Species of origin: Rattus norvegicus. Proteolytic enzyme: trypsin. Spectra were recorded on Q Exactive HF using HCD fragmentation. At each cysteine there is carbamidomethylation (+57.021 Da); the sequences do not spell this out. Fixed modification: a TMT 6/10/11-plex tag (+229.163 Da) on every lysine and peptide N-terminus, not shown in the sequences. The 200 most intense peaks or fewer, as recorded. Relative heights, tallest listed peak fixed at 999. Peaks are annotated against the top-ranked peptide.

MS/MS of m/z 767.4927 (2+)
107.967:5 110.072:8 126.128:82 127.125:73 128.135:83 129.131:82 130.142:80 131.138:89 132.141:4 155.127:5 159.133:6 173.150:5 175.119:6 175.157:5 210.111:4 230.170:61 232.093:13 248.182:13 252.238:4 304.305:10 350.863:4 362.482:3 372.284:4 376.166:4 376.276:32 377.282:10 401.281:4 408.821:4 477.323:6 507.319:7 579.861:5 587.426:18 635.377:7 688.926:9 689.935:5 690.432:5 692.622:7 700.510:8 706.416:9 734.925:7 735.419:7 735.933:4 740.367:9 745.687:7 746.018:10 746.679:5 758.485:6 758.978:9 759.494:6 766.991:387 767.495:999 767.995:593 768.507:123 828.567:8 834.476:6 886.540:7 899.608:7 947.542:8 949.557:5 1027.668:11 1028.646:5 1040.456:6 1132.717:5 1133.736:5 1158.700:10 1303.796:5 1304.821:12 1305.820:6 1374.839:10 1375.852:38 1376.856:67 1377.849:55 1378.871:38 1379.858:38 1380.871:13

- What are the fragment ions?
  tag reporter (126.13), tag reporter (127.13), tag reporter (128.14), tag reporter (129.13), tag reporter (130.14), tag reporter (131.14), tag reporter isotope (132.14), cleaved tag (230.17), y1 (376.28), y1 isotope (377.28), y2 (507.32), b6 2+ (579.86), b1 (587.43), y3 (635.38), b2 (700.51), y4 (706.42), precursor-H2O 2+ (758.49), precursor-NH3 2+ (758.98), precursor 2+ (767.50), precursor 2+ isotope (768.00), b3 (828.57), y5 (834.48), b4 (899.61), y6 (947.54), b5 (1027.67), b6 (1158.70)

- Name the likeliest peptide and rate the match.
  KLQAQMK, very strong